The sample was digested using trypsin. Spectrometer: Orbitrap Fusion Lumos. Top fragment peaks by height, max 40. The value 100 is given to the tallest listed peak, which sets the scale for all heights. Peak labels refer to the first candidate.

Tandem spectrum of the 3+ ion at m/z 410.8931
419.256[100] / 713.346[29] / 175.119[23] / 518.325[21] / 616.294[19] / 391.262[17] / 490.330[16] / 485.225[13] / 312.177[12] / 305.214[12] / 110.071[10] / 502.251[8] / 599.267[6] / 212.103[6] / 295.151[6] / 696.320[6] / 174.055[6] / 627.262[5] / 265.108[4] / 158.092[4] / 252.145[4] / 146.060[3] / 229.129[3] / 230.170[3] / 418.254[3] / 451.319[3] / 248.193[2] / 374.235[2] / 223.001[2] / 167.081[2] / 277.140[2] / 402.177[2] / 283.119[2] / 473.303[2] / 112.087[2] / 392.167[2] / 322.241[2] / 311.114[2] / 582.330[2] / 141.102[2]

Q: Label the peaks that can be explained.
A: 110.071 is imm. H; 112.087 is imm. R-NH3; 158.092 is y1-NH3; 175.119 is y1; 212.103 is internal PN; 295.151 is y2-NH3; 305.214 is intact tag; 312.177 is y2; 391.262 is a1; 402.177 is internal PNW[+3.9949]; 419.256 is b1; 485.225 is y3-NH3; 490.330 is a2; 502.251 is y3; 518.325 is b2; 599.267 is y4-NH3; 616.294 is y4; 696.320 is y5-NH3; 713.346 is y5

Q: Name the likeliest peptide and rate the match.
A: {"[+304.2071]-NVPNW[+3.9949]HR": "high, 90%"}

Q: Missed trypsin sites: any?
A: There are none.

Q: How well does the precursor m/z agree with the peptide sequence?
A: Theoretical m/z 410.8936; mass error -1.2 ppm.